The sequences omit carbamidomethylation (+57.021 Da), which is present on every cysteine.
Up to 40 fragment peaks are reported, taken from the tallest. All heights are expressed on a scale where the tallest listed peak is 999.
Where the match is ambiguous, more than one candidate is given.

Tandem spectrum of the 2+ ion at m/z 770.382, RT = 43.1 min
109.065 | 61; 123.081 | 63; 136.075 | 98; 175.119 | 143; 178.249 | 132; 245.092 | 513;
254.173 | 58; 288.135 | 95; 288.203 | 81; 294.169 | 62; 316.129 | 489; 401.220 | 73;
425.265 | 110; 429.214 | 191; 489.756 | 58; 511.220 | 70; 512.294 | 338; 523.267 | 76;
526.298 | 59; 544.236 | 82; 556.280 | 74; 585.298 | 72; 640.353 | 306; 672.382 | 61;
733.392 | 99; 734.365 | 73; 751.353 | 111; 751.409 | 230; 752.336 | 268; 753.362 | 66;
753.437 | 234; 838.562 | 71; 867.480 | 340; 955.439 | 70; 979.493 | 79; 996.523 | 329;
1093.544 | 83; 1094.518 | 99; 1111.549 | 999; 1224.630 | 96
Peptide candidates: {"FN(-17.03)AIDENLQSHLR": "75%"}
Observed mass: 1538.749 Da
Marked peaks: 175.119 (y(1)), 245.092 (b(2)), 288.135 (a(3)), 288.203 (y(2)), 316.129 (b(3)), 401.220 (a(4)), 425.265 (y(3)), 429.214 (b(4)), 489.756 (y(8)-H2O²⁺), 512.294 (y(4)), 544.236 (b(5)), 556.280 (y(9)²⁺), 640.353 (y(5)), 753.437 (y(6)), 867.480 (y(7)), 979.493 (y(8)-NH3), 996.523 (y(8)), 1093.544 (y(9)-H2O), 1094.518 (y(9)-NH3), 1111.549 (y(9)), 1224.630 (y(10))

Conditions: Species of origin: Prevotella intermedia ATCC 25611 = DSM 20706. The sample: strain: ATCC 25611. Digestion: trypsin. Instrument: Orbitrap Fusion Lumos.